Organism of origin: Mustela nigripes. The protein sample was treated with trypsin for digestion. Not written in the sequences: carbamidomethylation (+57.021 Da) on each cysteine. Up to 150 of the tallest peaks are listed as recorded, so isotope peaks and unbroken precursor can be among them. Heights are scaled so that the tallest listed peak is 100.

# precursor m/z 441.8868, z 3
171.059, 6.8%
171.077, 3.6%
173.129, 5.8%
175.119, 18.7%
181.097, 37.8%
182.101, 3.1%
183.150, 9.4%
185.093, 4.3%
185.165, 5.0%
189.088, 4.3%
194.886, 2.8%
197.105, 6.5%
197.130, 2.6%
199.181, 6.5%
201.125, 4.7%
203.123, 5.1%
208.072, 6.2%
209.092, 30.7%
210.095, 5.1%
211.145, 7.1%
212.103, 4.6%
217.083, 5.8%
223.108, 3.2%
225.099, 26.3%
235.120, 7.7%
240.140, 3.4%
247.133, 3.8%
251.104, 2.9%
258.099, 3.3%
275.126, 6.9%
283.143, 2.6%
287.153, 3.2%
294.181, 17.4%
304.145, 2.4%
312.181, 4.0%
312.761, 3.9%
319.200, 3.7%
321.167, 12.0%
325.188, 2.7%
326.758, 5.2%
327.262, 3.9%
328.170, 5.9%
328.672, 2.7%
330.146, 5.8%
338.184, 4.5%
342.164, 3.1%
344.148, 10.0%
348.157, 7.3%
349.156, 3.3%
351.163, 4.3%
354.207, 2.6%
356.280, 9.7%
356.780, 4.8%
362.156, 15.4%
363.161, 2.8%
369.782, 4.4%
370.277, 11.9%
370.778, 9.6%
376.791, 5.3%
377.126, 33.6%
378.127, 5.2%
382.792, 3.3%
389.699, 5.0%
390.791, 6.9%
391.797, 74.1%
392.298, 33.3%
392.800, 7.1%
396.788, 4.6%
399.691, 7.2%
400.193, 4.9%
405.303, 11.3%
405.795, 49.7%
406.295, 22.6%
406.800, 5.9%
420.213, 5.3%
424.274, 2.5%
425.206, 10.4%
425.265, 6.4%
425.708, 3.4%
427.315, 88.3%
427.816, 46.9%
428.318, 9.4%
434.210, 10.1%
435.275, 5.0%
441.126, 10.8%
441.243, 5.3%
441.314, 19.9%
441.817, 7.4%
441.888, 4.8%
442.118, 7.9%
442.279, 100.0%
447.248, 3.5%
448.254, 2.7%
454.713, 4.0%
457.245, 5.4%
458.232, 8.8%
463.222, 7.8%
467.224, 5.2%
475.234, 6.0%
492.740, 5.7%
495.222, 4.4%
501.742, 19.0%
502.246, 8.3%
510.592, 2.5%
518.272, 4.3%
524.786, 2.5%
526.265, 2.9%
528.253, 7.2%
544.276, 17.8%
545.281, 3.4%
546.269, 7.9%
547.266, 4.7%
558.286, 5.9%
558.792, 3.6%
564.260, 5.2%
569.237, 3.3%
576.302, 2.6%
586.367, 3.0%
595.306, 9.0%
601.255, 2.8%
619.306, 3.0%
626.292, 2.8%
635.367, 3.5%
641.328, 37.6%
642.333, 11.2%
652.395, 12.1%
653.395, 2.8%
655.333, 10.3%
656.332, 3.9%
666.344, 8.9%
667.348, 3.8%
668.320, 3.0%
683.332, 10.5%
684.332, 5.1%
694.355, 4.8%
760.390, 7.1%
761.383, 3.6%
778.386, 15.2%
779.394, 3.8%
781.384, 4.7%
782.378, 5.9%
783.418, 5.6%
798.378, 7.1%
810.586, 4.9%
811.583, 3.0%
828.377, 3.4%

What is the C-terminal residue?
Lysine, K.

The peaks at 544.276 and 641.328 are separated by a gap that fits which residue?
The difference is 97.052, which corresponds to proline (P), residue mass 97.053.

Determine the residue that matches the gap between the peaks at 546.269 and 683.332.
Observed difference: 137.063. Matching residue: histidine (H). Residue mass: 137.059.

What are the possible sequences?
[Gln->pyro-Glu]-QPISHHPSYFK
Match confidence: 0.99
Other contenders: -

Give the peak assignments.
294.181 -> y2 | 457.245 -> y3 | 544.276 -> y4 | 641.328 -> y5 | 321.167 -> y5(2+) | 778.386 -> y6 | 389.699 -> y6(2+) | 458.232 -> y7(2+) | 501.742 -> y8(2+) | 558.286 -> y9(2+) | 209.092 -> b2 | 546.269 -> b5 | 683.332 -> b6 | 342.164 -> b6(2+) | 434.210 -> b8(2+) | 526.265 -> y4-H2O | 760.390 -> y6-H2O | 492.740 -> y8-H2O(2+) | 528.253 -> b5-H2O | 425.206 -> b8-H2O(2+) | 181.097 -> a2 | 518.272 -> a5 | 655.333 -> a6 | 441.888 -> precursor(3+) | 330.146 -> int(PSY-H2O) | 338.184 -> int(ISH) | 344.148 -> int(SHH-H2O) | 348.157 -> int(PSY) | 362.156 -> int(SHH) | 495.222 -> int(PSYF) | 182.101 -> a2 isotope | 210.095 -> b2 isotope | 363.161 -> int(SHH) isotope | 425.708 -> b8-H2O(2+) isotope | 502.246 -> y8(2+) isotope | 545.281 -> y4 isotope | 558.792 -> y9(2+) isotope | 642.333 -> y5 isotope | 656.332 -> a6 isotope | 684.332 -> b6 isotope | 779.394 -> y6 isotope

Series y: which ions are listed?
y2, y3, y4, y5, y6, y7, y8 and y9.

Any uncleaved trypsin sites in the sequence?
Missed cleavages: none.

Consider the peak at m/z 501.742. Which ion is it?
m/z 501.742, ion y8(2+), the last 8 residues (SHHPSYFK), charge 2+.